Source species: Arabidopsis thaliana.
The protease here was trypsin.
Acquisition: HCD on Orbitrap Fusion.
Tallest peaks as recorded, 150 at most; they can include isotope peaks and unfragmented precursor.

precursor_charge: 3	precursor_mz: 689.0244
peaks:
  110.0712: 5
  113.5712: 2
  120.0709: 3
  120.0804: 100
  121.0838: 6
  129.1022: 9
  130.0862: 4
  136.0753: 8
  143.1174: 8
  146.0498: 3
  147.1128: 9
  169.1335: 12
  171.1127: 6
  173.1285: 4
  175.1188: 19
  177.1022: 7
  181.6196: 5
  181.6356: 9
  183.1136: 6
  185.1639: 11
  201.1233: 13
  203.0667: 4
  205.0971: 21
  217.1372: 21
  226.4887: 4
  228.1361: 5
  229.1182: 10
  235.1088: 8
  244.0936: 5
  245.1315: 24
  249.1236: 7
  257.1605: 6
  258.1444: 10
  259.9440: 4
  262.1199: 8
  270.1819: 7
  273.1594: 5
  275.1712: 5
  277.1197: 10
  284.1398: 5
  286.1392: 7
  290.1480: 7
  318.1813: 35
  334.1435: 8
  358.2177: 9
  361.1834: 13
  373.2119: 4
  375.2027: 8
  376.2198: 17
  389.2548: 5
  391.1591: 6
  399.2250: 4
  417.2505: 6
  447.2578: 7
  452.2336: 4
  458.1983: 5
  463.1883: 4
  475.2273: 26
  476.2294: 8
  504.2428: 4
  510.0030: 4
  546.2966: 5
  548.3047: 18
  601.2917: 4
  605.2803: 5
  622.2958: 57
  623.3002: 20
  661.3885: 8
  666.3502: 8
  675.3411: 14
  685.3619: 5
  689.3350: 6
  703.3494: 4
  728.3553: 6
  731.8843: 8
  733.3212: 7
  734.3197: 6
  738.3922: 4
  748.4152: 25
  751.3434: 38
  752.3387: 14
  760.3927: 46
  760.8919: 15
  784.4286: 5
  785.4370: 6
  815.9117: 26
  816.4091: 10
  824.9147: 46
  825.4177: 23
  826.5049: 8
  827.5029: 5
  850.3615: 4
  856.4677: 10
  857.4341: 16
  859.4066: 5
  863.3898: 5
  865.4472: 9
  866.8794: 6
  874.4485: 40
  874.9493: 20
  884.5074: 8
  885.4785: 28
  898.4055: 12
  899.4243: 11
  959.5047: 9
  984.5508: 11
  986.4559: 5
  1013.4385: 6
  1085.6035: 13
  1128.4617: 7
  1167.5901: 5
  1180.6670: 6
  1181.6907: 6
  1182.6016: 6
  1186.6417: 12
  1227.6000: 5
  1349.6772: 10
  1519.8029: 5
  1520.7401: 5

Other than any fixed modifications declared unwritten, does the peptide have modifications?
Yes. Reportable: dioxidation on M8.

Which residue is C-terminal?
K, lysine.

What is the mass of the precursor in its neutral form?
Evaluating 3 × (m/z − 1.00728) gives 2064.051 Da.

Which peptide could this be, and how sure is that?
FGIVEGLM[+31.9898]TTVHSITATQK, 0.90

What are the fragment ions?
| m/z | ion |
|---|---|
| 120.08 | F immonium |
| 824.91 | y15 2+ |
| 760.39 | y14 2+ |
| 874.45 | y16 2+ |
| 318.18 | b3 |
| 885.48 | y8 |
| 815.91 | y15-H2O 2+ |
| 748.42 | y7 |
| 825.42 | y15 2+ M+1 |
| 205.10 | b2 |
| 874.95 | y16 2+ M+1 |
| 548.30 | y5 |
| 376.22 | y3 |
| 760.89 | y14 2+ M+1 |
| 675.34 | y12 2+ |
| 201.12 | TV internal |
| 1085.60 | y10 |
| 1186.64 | y11 |
| 984.55 | y9 |
| 816.41 | y15-H2O 2+ M+1 |
| 277.12 | LM[+31.9898] internal |
| 1349.68 | y12 |
| 229.12 | VE internal |
| 258.14 | y2-NH3 |
| 865.45 | y16-H2O 2+ |
| 959.50 | y18 2+ |
| 147.11 | y1 |
| 129.10 | y1-H2O |
| 731.88 | y13 2+ |
| 661.39 | y6 |
| 143.12 | GI-CO internal |
| 334.14 | GLM[+31.9898] internal |
| 177.10 | a2 |
| 286.14 | VEG internal |
| 447.26 | y4 |
| 270.18 | GIV internal |
| 121.08 | F immonium M+1 |
| 171.11 | GI internal |
| 183.11 | TV-H2O internal |
| 257.16 | y2-H2O |
| 417.25 | b4 |
| 389.25 | a4 |
| 546.30 | b5 |
| 110.07 | H immonium |
| 275.17 | y2 |
| 130.09 | y1-NH3 |
| 399.23 | GIVE internal |
| 173.13 | TV-CO internal |
| 463.19 | EGLM[+31.9898] internal |

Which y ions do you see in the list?
y1, y2, y3, y4, y5, y6, y7, y8, y9, y10, y11, y12, y13, y14, y15, y16 and y18.

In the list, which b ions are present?
b2, b3, b4 and b5.